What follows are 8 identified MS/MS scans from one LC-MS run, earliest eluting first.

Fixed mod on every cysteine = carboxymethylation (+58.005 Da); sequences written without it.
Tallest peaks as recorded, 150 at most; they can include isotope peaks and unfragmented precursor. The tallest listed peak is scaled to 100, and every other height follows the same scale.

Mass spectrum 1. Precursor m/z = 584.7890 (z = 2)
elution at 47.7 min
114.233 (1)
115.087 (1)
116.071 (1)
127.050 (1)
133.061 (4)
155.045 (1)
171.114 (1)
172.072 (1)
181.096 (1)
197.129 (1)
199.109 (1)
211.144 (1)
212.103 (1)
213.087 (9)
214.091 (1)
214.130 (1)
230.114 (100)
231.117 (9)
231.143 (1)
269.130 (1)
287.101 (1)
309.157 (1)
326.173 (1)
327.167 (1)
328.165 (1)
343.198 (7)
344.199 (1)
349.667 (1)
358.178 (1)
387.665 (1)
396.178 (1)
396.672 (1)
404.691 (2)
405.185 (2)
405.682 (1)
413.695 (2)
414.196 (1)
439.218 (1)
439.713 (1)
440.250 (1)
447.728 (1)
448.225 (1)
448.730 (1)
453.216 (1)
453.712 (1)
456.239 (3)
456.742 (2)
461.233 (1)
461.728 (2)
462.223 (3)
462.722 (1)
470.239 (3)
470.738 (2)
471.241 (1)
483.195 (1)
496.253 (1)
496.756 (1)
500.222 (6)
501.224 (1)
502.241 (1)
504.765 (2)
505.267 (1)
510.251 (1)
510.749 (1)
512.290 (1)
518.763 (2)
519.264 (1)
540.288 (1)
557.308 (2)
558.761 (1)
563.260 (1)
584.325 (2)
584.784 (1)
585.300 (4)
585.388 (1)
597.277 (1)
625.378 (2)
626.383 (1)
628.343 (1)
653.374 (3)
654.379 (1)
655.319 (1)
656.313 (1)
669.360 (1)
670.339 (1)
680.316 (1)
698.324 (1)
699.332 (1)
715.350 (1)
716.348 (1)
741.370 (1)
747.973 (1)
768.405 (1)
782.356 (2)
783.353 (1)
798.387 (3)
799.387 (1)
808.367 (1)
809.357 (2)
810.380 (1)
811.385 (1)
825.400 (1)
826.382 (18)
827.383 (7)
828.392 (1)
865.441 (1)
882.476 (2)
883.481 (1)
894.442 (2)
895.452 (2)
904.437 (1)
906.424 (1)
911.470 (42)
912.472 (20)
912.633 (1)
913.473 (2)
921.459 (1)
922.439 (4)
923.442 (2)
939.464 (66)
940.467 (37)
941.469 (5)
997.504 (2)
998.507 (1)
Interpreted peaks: 133.061 = y1; 155.045 = b2-NH3; 171.114 = PT-CO internal; 172.072 = b2; 181.096 = PT-H2O internal; 199.109 = PT internal; 211.144 = LP internal; 212.103 = y2-H2O; 213.087 = y2-NH3; 214.091 = y2-NH3 M+1; 214.130 = GR internal; 230.114 = y2; 231.117 = y2 M+1; 287.101 = b3; 309.157 = PTQ-H2O internal; 326.173 = y3-NH3; 327.167 = PTQ internal; 343.198 = y3; 344.199 = y3 M+1; 349.667 = b7 2+; 404.691 = b8-H2O 2+; 405.185 = b8-NH3 2+; 405.682 = b8-NH3 2+ M+1; 413.695 = b8 2+; 414.196 = b8 2+ M+1; 440.250 = PTQL internal; 461.233 = b9-H2O 2+; 461.728 = b9-NH3 2+; 470.239 = b9 2+; 470.738 = b9 2+ M+1; 471.241 = b9 2+ M+2; 483.195 = b5-NH3; 500.222 = b5; 501.224 = b5 M+1; 510.251 = b10-NH3 2+; 510.749 = b10-NH3 2+ M+1; 518.763 = b10 2+; 519.264 = b10 2+ M+1; 597.277 = b6; 669.360 = y6; 680.316 = b7-H2O; 698.324 = b7; 699.332 = b7 M+1; 798.387 = a8; 799.387 = a8 M+1; 808.367 = b8-H2O; 809.357 = b8-NH3; 826.382 = b8; 827.383 = b8 M+1; 828.392 = b8 M+2; 882.476 = y8; 883.481 = y8 M+1; 911.470 = a9; 912.472 = a9 M+1; 913.473 = a9 M+2; 921.459 = b9-H2O; 922.439 = b9-NH3; 923.442 = b9-NH3 M+1; 939.464 = b9; 940.467 = b9 M+1; 941.469 = b9 M+2; 997.504 = y9; 998.507 = y9 M+1
Peptide: GNDGRPTQLPN [0.99]
PTMs: none

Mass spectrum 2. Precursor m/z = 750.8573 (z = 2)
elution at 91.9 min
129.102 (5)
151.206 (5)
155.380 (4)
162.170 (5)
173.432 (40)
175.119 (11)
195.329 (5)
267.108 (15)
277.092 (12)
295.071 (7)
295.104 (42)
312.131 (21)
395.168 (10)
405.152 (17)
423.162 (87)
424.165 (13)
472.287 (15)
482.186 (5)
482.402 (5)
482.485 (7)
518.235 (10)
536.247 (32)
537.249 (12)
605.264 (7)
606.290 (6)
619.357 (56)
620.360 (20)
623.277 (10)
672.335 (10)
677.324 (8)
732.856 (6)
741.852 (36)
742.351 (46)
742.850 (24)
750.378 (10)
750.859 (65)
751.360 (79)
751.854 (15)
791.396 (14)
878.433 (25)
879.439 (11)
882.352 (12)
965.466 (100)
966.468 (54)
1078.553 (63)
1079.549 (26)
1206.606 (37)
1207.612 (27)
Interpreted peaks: 175.119 = y1; 267.108 = a2; 277.092 = b2-H2O; 295.104 = b2; 395.168 = a3; 405.152 = b3-H2O; 423.162 = b3; 424.165 = b3 M+1; 472.287 = y4; 518.235 = b4-H2O; 536.247 = b4; 537.249 = b4 M+1; 605.264 = b5-H2O; 619.357 = y5; 620.360 = y5 M+1; 623.277 = b5; 672.335 = y12 2+; 741.852 = prec-H2O 2+; 742.351 = prec-NH3 2+; 742.850 = prec-NH3 2+ M+1; 750.859 = prec 2+; 751.360 = prec 2+ M+1; 751.854 = prec 2+ M+2; 791.396 = y7; 878.433 = y8; 879.439 = y8 M+1; 882.352 = b8; 965.466 = y9; 966.468 = y9 M+1; 1078.553 = y10; 1079.549 = y10 M+1; 1206.606 = y11; 1207.612 = y11 M+1
Peptide: [+27.9949]-EHQISSGDFPSLR [0.90]
PTMs: formylation on the N-terminus

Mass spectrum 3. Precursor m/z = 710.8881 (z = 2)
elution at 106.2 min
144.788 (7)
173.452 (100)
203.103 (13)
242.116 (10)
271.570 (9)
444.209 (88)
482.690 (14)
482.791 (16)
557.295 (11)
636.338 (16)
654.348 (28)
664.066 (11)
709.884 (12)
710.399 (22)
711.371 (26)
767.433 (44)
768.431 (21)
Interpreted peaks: 203.103 = y2; 242.116 = y3-H2O; 444.209 = y5; 557.295 = y6; 636.338 = b7-H2O; 654.348 = b7; 767.433 = y8; 768.431 = y8 M+1
Peptide: LSPSPTAPILPSGPS [0.90]
PTMs: none

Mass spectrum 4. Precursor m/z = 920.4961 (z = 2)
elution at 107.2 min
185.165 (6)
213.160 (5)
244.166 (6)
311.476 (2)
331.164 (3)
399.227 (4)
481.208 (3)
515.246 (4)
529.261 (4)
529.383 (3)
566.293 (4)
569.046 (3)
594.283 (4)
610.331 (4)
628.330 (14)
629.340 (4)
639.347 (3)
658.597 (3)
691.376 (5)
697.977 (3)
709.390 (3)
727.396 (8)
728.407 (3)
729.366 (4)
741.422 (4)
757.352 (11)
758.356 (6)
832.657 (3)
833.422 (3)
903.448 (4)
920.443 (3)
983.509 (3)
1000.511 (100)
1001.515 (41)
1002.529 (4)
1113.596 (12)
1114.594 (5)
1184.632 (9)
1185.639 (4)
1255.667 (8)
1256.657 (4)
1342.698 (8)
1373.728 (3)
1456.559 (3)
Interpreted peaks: 185.165 = a2; 213.160 = b2; 244.166 = y2; 399.227 = LVDA internal; 628.330 = y12 2+; 691.376 = y6; 709.390 = b8-H2O; 727.396 = b8; 903.448 = y8; 1000.511 = y9; 1001.515 = y9 M+1; 1113.596 = y10; 1114.594 = y10 M+1; 1184.632 = y11; 1185.639 = y11 M+1; 1255.667 = y12; 1342.698 = y13
Peptide: VLVDASAALPPDGNLYPK [0.99]
PTMs: none

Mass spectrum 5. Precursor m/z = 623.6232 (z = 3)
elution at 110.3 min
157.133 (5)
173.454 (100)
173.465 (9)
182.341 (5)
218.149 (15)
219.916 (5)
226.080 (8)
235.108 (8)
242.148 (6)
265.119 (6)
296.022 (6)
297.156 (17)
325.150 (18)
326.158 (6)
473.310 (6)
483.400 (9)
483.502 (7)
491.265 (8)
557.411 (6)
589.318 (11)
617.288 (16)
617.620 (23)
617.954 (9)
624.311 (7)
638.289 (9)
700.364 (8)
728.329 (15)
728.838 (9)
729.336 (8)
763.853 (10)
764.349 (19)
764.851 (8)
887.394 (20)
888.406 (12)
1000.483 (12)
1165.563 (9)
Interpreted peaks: 218.149 = y2; 226.080 = b2-NH3; 325.150 = b3-NH3; 589.318 = y5; 617.288 = prec-H2O 3+; 617.620 = prec-NH3 3+; 617.954 = prec-NH3 3+ M+1; 638.289 = y10-NH3 2+; 728.329 = y11 2+; 763.853 = y12 2+; 764.349 = y12 2+ M+1; 764.851 = y12 2+ M+2; 887.394 = y7; 1000.483 = y8
Peptide: QNVAYEYLCHLEEAK with an M+1 precursor [0.90]
PTMs: only the fixed ones

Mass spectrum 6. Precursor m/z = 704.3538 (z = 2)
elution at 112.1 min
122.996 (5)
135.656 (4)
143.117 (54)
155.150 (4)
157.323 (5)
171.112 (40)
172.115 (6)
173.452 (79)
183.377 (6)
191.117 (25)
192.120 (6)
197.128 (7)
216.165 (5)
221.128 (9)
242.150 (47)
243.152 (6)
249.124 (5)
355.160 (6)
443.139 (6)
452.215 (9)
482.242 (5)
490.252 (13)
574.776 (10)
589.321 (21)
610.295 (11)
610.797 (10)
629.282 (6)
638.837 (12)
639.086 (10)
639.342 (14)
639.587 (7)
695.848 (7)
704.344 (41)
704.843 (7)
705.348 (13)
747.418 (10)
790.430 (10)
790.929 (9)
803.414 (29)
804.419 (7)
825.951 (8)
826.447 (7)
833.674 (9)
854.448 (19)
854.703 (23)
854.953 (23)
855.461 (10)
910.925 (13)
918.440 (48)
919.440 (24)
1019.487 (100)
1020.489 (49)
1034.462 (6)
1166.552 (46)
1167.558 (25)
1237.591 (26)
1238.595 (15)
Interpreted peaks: 143.117 = a2; 171.112 = b2; 172.115 = b2 M+1; 221.128 = FT-CO internal; 242.150 = b3; 243.152 = b3 M+1; 249.124 = FT internal; 490.252 = y4; 574.776 = y10-H2O 2+; 589.321 = y5; 610.295 = y11-H2O 2+; 610.797 = y11-H2O 2+ M+1; 695.848 = prec-NH3 2+; 803.414 = y7; 804.419 = y7 M+1; 1019.487 = y9; 1020.489 = y9 M+1; 1166.552 = y10; 1167.558 = y10 M+1; 1237.591 = y11; 1238.595 = y11 M+1
Peptide: GLAFTDVDVDS[+27.9949]IK [0.85]
PTMs: formylation on S11

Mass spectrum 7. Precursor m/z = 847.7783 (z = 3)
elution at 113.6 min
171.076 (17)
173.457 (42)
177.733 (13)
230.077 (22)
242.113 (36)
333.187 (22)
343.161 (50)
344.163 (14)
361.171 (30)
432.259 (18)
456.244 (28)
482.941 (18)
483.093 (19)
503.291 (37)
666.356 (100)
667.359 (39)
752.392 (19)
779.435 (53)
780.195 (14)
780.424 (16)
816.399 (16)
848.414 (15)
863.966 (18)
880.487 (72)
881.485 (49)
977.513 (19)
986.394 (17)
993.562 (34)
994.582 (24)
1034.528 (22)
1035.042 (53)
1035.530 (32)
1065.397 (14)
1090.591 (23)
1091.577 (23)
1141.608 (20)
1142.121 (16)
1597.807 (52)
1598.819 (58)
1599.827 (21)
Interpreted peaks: 171.076 = b2-H2O; 230.077 = NN[+0.9840] internal; 242.113 = b3-H2O; 333.187 = y3; 343.161 = b4-H2O; 344.163 = b4-H2O M+1; 361.171 = b4; 432.259 = y4; 456.244 = b5-H2O; 503.291 = y5; 666.356 = y6; 667.359 = y6 M+1; 779.435 = y7; 816.399 = b8; 880.487 = y8; 881.485 = y8 M+1; 977.513 = y18 2+; 993.562 = y9; 1034.528 = y19 2+; 1141.608 = y21 2+; 1597.807 = y15; 1598.819 = y15 M+1; 1599.827 = y15 M+2
Peptide: STATINN[+0.9840]IKPGADYTITLYAVTGR [0.90]; else STATIN[+0.9840]NIKPGADYTITLYAVTGR [0.05]
Localization is not certain.
PTMs: deamidation on N7

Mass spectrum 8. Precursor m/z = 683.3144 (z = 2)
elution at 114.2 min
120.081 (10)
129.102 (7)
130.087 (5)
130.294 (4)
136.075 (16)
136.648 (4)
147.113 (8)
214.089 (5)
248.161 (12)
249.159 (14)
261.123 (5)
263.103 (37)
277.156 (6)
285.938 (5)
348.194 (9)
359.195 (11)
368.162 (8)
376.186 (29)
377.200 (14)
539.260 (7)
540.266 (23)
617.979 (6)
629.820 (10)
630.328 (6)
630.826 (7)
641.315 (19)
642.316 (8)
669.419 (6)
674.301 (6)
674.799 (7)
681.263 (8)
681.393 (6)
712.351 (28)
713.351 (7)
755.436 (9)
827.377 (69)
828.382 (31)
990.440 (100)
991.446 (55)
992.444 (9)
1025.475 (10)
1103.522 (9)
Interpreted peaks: 129.102 = y1-H2O; 130.087 = y1-NH3; 136.075 = imm Y; 147.113 = y1; 248.161 = y2; 249.159 = LY-CO internal; 263.103 = b2; 277.156 = LY internal; 348.194 = a3; 359.195 = y3-H2O; 376.186 = b3; 377.200 = y3; 540.266 = y4; 641.315 = y5; 642.316 = y5 M+1; 674.799 = prec-NH3 2+; 712.351 = y6; 713.351 = y6 M+1; 827.377 = y7; 828.382 = y7 M+1; 990.440 = y8; 991.446 = y8 M+1; 992.444 = y8 M+2; 1103.522 = y9
Peptide: [+27.9949]-YALYDATYETK [0.85]
PTMs: formylation on the N-terminus

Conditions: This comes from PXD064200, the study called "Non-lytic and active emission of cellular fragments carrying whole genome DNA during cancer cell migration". organism=Mus musculus. The peptides result from digestion with trypsin. Analysis was carried out on Orbitrap Fusion.